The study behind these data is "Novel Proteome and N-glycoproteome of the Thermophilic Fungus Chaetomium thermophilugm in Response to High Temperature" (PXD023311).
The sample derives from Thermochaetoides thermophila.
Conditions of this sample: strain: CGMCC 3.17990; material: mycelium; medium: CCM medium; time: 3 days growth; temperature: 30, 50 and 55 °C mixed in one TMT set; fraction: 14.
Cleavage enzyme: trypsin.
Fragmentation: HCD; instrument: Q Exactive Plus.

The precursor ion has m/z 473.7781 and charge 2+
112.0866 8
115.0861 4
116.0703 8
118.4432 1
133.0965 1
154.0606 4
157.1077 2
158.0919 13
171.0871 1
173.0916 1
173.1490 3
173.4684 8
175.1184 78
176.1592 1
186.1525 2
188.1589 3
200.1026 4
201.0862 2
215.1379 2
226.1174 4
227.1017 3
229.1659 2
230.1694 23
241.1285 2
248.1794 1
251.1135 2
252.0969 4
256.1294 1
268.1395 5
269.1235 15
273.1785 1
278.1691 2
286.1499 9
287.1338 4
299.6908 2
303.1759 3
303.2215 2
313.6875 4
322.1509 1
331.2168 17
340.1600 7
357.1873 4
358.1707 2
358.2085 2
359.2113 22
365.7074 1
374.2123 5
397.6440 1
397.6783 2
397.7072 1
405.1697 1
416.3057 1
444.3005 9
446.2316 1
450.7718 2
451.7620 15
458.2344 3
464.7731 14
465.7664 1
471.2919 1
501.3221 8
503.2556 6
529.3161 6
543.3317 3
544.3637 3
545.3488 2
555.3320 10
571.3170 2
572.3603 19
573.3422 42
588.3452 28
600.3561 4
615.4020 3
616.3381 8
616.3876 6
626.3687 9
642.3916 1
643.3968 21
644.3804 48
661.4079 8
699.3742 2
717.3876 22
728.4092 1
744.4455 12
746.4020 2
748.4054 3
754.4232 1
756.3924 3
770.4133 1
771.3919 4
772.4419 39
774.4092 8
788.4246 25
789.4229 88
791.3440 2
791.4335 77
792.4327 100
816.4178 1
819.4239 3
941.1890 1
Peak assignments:
ion	m/z
imm. R-NH3	112.0866
y1-H2O	157.1077
y1-NH3	158.0919
y1	175.1184
GAA internal	200.1026
tag ion	230.1694
y2-H2O	286.1499
y2-NH3	287.1338
a1	303.2215
b1	331.2168
y3-H2O	357.1873
y3-NH3	358.1707
a2	416.3057
b2	444.3005
y4	446.2316
prec-H2O++	464.7731
b3	501.3221
y5	503.2556
a4	544.3637
b4	572.3603
a5	615.4020
y6	616.3381
b5	643.3968
a6	744.4455
b6-H2O	754.4232
b6	772.4419
Proposed sequence: [TMT6plex]-TIGAAER (firm)
PTMs: a TMT 6/10/11-plex tag on the N-terminus
Chemical formula: C37[13C]4H72N11[15N]O13
Precursor mass error: -3.2 ppm
Matched intensity: 32%
Bond coverage: 6 of 6